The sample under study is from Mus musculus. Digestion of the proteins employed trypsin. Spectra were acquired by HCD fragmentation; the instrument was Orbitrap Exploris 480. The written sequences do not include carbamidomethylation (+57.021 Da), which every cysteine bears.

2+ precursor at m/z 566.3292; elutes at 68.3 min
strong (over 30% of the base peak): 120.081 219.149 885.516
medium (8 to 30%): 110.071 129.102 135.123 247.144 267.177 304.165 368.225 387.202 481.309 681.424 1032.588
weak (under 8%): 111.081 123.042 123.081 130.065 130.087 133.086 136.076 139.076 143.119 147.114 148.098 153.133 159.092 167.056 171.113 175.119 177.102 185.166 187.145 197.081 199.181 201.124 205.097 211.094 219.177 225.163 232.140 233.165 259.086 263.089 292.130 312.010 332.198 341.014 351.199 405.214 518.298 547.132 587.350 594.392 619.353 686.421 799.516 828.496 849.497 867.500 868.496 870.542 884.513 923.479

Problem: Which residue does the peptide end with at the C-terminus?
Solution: Lysine (K)

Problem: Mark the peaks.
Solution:
m/z 153.13: y1+ +K[Label:13C(6)]
m/z 267.18: y2+ +N
m/z 368.23: y3+ +T
m/z 481.31: y4+ +I
m/z 594.39: y5+ +L
m/z 681.42: y6+ +S
m/z 828.50: y7+ +F
m/z 885.52: y8+ +G
m/z 1032.59: y9+ +F
m/z 247.14: b2+ +VF
m/z 304.17: b3+ +G
m/z 135.12: y1-H2O+
m/z 351.20: y3-NH3+
m/z 867.50: y8-H2O+
m/z 868.50: y8-NH3+
m/z 219.15: a2+
m/z 177.10: int. FG-CO
m/z 201.12: int. SL
m/z 205.10: int. FG
m/z 292.13: int. GFS
m/z 405.21: int. GFSL
m/z 120.08: F immonium

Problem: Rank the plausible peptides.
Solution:
1. VFGFSLITNK[Label:13C(6)]: 0.99

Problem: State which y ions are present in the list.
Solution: y1, y2, y3, y4, y5, y6, y7, y8 and y9.